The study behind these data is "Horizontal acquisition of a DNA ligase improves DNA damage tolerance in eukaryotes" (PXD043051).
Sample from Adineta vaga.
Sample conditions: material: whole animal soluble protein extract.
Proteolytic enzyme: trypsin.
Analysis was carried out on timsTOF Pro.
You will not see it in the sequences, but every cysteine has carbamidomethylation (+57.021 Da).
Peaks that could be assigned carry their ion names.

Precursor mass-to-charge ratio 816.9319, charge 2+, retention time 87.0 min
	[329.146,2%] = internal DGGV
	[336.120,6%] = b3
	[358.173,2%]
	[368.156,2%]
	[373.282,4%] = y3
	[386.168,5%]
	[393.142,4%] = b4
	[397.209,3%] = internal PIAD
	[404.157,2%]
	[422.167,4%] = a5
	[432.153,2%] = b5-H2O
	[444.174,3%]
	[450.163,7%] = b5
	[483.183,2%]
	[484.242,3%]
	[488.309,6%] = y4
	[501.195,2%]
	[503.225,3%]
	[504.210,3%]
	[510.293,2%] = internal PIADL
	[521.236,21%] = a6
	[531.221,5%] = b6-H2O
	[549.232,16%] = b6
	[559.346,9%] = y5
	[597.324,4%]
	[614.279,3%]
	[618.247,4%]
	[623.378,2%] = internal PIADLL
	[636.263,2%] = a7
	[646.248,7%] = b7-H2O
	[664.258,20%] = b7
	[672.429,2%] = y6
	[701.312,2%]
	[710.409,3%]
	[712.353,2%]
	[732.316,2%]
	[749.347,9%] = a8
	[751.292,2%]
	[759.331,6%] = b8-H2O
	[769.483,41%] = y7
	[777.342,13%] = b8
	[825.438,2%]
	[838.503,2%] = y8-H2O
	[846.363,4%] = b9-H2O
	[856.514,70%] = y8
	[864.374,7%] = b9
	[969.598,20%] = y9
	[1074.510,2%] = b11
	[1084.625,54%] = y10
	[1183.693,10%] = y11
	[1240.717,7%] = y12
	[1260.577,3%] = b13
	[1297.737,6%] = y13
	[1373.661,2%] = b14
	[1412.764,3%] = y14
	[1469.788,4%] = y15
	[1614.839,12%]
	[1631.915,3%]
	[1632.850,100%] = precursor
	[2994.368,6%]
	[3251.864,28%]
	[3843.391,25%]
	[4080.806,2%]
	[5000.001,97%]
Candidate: YGDGGVDISPIADLLK (prob. 0.99)
PTMs: none | Precursor mass error: +5.3 ppm | Share of listed intensity explained: 69% | Measured neutral mass: 1631.849 Da | Order not fixed by the main ion series: L15-K16